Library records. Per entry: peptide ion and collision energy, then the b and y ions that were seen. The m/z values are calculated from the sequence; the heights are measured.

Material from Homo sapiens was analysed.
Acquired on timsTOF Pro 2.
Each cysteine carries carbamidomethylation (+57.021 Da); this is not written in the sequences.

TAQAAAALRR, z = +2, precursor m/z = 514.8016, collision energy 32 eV
301.151	10	b3
331.220	68	y2
372.188	37	b4
443.225	22	b5
444.304	43	y3
515.341	21	y4
585.299	24	b7
586.378	60	y5
657.415	100	y6
698.383	36	b8
728.453	31	y7
854.484	24	b9
856.511	47	y8
927.548	18	y9

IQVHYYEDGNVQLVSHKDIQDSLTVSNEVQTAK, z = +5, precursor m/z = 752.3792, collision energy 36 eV
319.198	46	y3
447.256	84	y4
467.227	29	b7(2+)
478.277	12	b4
524.740	69	b8(2+)
546.325	64	y5
553.251	83	b9(2+)
610.273	72	b10(2+)
641.341	100	b5
659.807	31	b11(2+)
675.367	29	y6
789.410	40	y7
804.404	66	b6
876.442	100	y8
975.511	13	y9
1048.473	13	b8
1050.532	90	y19(2+)
1063.519	49	b18(2+)
1105.495	13	b9
1120.061	14	b19(2+)
1219.538	69	b10
1318.606	13	b11
1446.665	19	b12

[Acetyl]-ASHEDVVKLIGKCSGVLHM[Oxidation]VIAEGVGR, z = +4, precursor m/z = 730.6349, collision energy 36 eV
599.324	63	y11(2+)
677.369	58	y13(2+)
800.900	45	y15(2+)
812.412	100	b15(2+)
893.459	45	y17(2+)

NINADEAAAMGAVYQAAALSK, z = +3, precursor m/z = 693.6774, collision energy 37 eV
234.145	15	y2
342.177	89	b3
347.229	35	y3
413.214	8	b4
418.266	40	y4
426.235	34	y8(2+)
489.303	60	y5
511.287	41	y10(2+)
560.340	89	y6
605.318	18	y12(2+)
657.284	10	b6
688.399	38	y7
728.321	22	b7
799.358	8	b8
851.462	100	y8
870.395	19	b9
950.531	19	y9
1058.457	20	b11
1078.589	59	y11
1209.630	46	y12
1351.704	65	y14
1551.784	8	y16

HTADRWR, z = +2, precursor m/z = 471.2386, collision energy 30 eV
239.114	45	b2
310.151	55	b3
361.198	94	y2
425.178	29	b4
517.299	100	y3
581.279	14	b5
632.326	30	y4
703.363	64	y5
767.358	38	b6
804.411	61	y6

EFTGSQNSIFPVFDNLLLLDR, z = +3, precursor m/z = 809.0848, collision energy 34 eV
290.146	65	y2
371.745	38	y6(2+)
403.230	25	y3
435.187	9	b4
516.314	41	y4
522.219	75	b5
559.814	21	y9(2+)
629.398	64	y5
650.278	87	b6
657.874	9	y11(2+)
731.409	100	y12(2+)
742.482	39	y6
764.321	47	b7
856.525	24	y7
964.437	42	b9
971.552	39	y8
1111.505	22	b10
1118.620	32	y9
1217.689	35	y10
1307.627	33	b12
1314.742	9	y11

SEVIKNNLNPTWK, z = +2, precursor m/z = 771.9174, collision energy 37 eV
316.150	100	b3
429.234	59	b4
531.293	27	y4
986.505	39	y8
1012.542	9	b9
1114.600	21	y9